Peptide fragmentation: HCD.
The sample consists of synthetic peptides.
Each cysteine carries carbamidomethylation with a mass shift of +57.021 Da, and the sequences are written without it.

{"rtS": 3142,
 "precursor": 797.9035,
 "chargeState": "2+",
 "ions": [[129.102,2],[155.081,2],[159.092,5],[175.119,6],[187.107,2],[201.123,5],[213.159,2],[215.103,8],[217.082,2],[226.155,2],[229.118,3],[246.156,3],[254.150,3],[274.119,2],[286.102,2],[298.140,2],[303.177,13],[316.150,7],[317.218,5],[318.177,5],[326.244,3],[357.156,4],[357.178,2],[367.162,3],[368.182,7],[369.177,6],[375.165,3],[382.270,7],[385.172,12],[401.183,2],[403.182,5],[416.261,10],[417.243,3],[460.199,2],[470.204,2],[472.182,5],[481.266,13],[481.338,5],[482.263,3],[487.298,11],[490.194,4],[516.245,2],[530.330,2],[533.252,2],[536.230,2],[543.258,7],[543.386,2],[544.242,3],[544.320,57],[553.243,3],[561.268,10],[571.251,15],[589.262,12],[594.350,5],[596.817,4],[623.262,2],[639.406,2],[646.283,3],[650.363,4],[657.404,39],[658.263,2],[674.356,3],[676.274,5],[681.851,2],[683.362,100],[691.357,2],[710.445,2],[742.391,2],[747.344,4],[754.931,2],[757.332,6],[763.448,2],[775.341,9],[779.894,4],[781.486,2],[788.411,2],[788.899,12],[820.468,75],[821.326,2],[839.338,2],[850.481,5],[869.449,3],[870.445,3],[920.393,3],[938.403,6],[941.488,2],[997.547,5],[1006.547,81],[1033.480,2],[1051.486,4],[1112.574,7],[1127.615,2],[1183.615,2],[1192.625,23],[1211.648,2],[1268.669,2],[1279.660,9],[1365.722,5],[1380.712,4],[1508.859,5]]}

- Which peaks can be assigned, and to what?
  159.092 W immonium
175.119 y1
187.107 a2
215.103 b2
217.082 internal DT
246.156 y2
274.119 internal SW
298.140 b3-18
303.177 y3
316.150 b3
357.156 internal TSW-18
375.165 internal TSW
385.172 b4-18
403.182 b4
416.261 y4
460.199 internal SWW
487.298 y5
490.194 internal DTSW
536.230 internal WWY
544.320 y6
561.268 a5
571.251 b5-18
589.262 b5
596.817 y10^2+
623.262 internal SWWY
657.404 y7
681.851 y12-18^2+
747.344 a6
757.332 b6-18
775.341 b6
788.899 p-18^2+
820.468 y8
920.393 b7-18
938.403 b7
1006.547 y9
1033.480 b8-18
1051.486 b8
1192.625 y10
1279.660 y11
1380.712 y12

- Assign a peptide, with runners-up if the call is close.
  VDTSWWYIGALGAR
Reliability: almost certain, 99%
Looks chimeric with: EVPGVDFSITQFVR, charge 2, m/z 797.42; its peaks: b2 229.118, b5 482.263, y5 650.363, y6 763.448, y7 850.481, y8 997.547, y9 1112.574, y10 1211.648, y11 1268.669, y12 1365.722